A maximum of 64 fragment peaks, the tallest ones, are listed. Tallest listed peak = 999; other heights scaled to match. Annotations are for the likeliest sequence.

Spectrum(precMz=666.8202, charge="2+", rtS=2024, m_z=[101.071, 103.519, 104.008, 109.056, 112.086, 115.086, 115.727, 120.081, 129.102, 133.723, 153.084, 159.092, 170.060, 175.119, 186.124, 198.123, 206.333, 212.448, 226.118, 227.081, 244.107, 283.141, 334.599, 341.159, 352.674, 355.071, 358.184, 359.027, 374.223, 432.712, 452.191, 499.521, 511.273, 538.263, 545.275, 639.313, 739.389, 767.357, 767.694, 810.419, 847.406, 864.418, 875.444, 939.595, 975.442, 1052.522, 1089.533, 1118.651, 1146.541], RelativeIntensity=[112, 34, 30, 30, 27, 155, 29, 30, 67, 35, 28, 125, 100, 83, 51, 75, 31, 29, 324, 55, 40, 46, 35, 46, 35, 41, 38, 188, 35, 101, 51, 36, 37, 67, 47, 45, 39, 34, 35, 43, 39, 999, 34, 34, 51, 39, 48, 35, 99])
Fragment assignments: 175.119 is y1+, 538.263 is y4+, 639.313 is y5+, 767.357 is y6+, 864.418 is y7+, 432.712 is y7++, 1089.533 is y9+, 545.275 is y9++, 1146.541 is y10+, 244.107 is b2+, 341.159 is b3+, 847.406 is y7-NH3+, 975.442 is y8-NH3+, 452.191 is b4-NH3+, 198.123 is int PQ-CO, 226.118 is int PQ, 283.141 is int GPQ, 101.071 is Imm-Q, 112.086 is Imm-R-NH3, 159.092 is Imm-W
Ranking:
- WGPQPQTYAER (99%)
Chemical formula: C60H85N17O18
Theoretical neutral mass: 1331.6258 Da
Matched intensity: 64%
Backbone bonds with an ion: 8 of 10
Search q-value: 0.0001
Source protein: PNPLA domain-containing protein (ASPBRDRAFT_675270, A0A1L9UKX2)
Protein positions: 287-297
Species: Aspergillus brasiliensis
Observed mass: 1331.626 Da
Residues the ladder does not order: Y8-E10

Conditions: The specimen is from Aspergillus brasiliensis CBS 101740. Recorded for this sample: strain: CBS 101740; material: conidia; treatment: untreated control; dose: 0 J/cm2. The digestion used trypsin. Instrument for these spectra: Q Exactive HF.